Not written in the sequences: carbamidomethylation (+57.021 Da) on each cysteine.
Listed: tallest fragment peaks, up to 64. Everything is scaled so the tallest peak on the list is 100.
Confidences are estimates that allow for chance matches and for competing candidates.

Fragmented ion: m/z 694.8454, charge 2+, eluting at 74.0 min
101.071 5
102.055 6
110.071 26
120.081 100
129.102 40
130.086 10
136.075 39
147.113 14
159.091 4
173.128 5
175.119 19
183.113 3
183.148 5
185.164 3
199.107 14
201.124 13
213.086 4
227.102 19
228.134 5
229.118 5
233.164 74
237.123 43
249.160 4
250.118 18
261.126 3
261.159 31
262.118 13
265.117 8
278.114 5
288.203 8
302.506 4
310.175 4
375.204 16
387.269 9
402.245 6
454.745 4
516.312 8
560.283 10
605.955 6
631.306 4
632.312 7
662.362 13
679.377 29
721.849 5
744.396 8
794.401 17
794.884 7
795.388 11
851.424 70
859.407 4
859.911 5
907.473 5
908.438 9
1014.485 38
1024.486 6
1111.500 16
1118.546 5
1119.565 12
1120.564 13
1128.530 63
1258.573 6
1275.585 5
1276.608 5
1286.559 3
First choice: LFNYGDYEVLR - 99%
Mods: none | Intensity explained: 62% | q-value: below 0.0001 | Protein: 1,4-alpha-glucan branching enzyme (100118463, A0A7M7H6I2) | Position in protein: 321-331 | Species: Nasonia vitripennis | Measured neutral mass: 1387.676 Da
Ions assigned: 175.119: y1; 288.203: y2; 387.269: y3; 516.312: y4; 679.377: y5; 794.401: y6; 851.424: y7; 1014.485: y8; 1128.530: y9; 1275.585: y10; 261.159: b2; 375.204: b3; 1111.500: y9-NH3; 1258.573: y10-NH3; 233.164: a2; 201.124: int EV-CO; 229.118: int EV; 250.118: int NY-CO; 262.118: int FN; 278.114: int NY; 102.055: E immonium; 120.081: F immonium; 136.075: Y immonium

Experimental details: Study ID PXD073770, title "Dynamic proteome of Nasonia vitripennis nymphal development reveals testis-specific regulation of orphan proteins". This sample is of Nasonia vitripennis origin. Protein cleavage by trypsin. Spectra were acquired on Q Exactive HF.